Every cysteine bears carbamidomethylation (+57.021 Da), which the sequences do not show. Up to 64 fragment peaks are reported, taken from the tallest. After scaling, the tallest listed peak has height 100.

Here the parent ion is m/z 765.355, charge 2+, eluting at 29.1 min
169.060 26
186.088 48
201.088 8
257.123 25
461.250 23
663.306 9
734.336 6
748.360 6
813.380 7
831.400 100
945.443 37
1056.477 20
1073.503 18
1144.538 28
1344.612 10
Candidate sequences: {"GQAEAQNPASDGAWK": "99%"}
Monoisotopic mass: 1528.6906 Da; Explained intensity: 98%; Bonds covered: 9 of 14; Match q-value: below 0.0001; Protein: Hypothetical FtsK, cell division protein (BruAb2_0694, Q577T3); Protein's organism: Brucella abortus; Neutral mass: 1528.695 Da
Ion assignments: 461.250: y4, 663.306: y6, 734.336: y7, 831.400: y8, 945.443: y9, 1073.503: y10, 1144.538: y11, 1344.612: y13, 186.088: b2, 257.123: b3, 813.380: y8-H2O, 1056.477: y10-NH3, 169.060: b2-NH3, 201.088: internal AE

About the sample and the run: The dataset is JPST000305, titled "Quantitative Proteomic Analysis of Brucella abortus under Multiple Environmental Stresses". The sample is from Brucella abortus. Conditions of this sample: strain: 104-M; material: cells. Peptides were produced with trypsin as the protease. MS used: Q Exactive.